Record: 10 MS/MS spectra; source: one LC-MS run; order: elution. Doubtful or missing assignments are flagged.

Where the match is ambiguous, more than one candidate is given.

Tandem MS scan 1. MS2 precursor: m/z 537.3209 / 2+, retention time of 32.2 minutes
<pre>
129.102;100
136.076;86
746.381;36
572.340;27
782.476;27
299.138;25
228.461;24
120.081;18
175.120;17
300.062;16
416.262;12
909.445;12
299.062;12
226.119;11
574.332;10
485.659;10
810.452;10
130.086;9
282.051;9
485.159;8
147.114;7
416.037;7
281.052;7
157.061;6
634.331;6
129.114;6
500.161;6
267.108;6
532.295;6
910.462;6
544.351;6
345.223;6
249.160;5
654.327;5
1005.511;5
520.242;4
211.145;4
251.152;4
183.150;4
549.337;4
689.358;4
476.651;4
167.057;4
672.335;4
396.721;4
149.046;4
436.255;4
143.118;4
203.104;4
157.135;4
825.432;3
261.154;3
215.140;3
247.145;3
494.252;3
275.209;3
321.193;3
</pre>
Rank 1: no peptide assigned

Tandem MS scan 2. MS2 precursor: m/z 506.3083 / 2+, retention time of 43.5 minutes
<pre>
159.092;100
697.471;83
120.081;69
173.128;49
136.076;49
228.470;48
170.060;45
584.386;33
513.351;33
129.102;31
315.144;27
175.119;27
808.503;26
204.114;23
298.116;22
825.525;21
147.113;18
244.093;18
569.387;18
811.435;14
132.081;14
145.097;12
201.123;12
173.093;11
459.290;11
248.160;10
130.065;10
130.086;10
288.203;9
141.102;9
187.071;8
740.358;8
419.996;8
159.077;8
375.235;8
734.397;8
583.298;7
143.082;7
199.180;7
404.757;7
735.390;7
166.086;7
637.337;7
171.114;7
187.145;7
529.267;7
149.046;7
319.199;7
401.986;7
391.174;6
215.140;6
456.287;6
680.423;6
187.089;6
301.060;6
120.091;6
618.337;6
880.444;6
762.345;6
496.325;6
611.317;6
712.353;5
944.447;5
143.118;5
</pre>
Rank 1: WQLAPLRK
Certainty: 95%
Source protein: PHD finger protein 3 (PHF3, Q92576); Residues: 851-858; Order not fixed by the main ion series: P5-R7
Fragment ions:
159.092 immonium W
697.471 y6+
584.386 y5+
513.351 y4+
129.102 y1-H2O+
315.144 b2+
808.503 y7-NH3+
298.116 b2-NH3+
825.525 y7+
147.113 y1+
130.086 y1-NH3+
404.757 y7-NH3++
496.325 y4-NH3+

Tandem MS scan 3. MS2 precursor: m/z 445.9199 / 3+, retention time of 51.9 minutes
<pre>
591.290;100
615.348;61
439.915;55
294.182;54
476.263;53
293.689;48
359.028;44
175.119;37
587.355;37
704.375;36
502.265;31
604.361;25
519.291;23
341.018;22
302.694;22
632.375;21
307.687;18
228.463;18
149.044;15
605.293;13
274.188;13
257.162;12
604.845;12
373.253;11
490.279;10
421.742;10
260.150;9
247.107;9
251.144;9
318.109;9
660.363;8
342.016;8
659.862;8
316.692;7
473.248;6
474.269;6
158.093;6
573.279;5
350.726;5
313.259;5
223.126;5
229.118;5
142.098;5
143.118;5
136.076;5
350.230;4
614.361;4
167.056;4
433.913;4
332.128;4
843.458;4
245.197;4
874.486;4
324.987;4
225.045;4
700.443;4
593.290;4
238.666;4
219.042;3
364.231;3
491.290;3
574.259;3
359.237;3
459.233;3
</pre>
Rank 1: no confident match

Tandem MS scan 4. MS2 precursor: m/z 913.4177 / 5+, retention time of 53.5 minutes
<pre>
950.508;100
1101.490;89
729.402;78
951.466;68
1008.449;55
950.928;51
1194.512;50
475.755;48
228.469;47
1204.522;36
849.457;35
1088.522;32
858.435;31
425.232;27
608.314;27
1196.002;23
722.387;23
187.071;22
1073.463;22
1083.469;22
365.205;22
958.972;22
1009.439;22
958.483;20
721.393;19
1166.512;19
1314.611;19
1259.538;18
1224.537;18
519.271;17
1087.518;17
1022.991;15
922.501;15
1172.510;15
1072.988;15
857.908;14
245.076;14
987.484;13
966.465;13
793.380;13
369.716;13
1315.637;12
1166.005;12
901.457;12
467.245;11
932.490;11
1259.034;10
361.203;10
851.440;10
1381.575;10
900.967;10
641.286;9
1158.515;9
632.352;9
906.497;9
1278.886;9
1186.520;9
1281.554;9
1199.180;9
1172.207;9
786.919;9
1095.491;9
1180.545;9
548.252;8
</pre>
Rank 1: no reliable match

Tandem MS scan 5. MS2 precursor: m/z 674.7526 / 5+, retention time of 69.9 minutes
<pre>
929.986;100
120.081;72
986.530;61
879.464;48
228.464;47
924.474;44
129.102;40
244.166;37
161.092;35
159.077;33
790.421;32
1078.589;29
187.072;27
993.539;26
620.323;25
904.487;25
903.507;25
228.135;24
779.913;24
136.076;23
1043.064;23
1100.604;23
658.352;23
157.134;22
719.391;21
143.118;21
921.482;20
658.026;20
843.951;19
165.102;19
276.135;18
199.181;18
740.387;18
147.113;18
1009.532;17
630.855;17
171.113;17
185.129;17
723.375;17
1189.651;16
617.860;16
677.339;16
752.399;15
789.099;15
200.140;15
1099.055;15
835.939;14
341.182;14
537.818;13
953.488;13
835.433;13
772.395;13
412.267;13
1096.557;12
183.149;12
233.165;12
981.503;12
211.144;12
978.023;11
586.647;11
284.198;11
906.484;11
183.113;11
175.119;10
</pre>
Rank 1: not identified

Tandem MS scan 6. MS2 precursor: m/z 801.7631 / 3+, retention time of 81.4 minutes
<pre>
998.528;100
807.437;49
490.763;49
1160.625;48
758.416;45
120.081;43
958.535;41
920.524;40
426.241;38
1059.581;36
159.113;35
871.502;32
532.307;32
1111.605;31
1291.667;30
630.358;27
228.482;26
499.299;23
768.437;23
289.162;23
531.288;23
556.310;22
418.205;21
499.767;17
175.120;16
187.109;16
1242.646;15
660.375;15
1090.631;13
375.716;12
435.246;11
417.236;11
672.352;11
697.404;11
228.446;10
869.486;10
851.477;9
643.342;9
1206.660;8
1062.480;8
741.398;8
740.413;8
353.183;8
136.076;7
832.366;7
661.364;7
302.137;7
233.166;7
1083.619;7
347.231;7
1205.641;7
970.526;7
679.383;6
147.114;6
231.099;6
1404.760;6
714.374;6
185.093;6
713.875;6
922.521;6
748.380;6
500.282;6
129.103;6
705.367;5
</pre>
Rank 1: unassigned
A peptide near this m/z would explain some peaks: SVDETTQAM(+15.99)AFDGIIFQGQSLK, 3+, precursor 801.39. Ions: y1+ 147.114, b2+ 187.109, b3+ 302.137, y3+ 347.231, y5+ 532.307, y7+ 807.437, b8+ 832.366, y8+ 920.524, y10+ 1090.631

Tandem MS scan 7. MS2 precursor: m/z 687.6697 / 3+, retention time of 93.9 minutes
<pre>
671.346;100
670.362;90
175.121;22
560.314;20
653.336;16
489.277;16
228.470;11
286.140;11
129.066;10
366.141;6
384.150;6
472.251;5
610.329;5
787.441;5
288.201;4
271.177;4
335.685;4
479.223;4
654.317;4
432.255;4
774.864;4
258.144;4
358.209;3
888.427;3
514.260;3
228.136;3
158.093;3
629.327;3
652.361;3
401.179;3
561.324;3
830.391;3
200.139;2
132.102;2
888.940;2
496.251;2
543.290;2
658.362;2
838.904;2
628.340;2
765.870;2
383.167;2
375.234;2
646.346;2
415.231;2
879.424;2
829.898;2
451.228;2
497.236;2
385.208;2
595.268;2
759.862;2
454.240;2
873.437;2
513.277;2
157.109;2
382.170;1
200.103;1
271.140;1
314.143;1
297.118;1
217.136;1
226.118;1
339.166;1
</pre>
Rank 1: no peptide assigned

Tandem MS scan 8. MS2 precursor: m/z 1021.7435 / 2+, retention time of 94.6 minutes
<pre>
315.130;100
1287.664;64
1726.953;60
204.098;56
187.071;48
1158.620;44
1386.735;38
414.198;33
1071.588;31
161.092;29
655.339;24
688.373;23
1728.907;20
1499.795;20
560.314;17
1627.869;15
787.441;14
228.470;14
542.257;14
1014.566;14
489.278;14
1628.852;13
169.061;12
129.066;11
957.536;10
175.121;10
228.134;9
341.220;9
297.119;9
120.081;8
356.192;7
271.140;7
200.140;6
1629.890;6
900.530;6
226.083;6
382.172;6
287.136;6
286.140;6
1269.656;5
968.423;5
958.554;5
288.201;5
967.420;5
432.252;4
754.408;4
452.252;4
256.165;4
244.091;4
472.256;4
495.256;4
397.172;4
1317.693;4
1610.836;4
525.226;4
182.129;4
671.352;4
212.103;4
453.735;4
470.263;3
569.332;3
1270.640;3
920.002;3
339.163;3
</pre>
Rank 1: unassigned

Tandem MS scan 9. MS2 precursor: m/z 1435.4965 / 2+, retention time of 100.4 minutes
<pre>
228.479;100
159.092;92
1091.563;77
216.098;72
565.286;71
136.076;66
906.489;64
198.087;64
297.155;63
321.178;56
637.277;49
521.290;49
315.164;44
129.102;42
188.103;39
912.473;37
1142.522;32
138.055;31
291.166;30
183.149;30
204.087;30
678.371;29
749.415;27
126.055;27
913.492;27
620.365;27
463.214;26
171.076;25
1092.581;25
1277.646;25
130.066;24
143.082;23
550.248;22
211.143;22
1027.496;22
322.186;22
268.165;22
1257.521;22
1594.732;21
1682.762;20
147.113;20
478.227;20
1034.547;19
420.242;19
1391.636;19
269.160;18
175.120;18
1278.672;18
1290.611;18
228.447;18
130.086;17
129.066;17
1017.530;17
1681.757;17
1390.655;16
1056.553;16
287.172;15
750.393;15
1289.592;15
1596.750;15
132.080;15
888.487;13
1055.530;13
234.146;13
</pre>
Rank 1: unidentified

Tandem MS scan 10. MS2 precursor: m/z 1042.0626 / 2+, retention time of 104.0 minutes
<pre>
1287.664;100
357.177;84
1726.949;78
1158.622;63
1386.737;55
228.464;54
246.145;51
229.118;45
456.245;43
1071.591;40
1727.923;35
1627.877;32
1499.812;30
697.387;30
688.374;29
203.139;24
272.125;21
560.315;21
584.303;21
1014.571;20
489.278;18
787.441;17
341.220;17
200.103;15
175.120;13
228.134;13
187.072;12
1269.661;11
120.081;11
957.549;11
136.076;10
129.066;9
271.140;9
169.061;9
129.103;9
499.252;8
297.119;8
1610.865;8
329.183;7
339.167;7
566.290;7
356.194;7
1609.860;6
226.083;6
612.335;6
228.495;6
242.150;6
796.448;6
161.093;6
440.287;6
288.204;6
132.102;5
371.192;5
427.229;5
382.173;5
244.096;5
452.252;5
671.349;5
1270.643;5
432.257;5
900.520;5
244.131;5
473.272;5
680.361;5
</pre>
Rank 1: no peptide assigned

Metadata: The origin of the sample is Homo sapiens. Sample conditions: strain: HEK-293T; material: nuclear extract; extract: mNeonGreen-Trap immunoprecipitation. Digestion protease: trypsin. Setup: Orbitrap Exploris 480, HCD.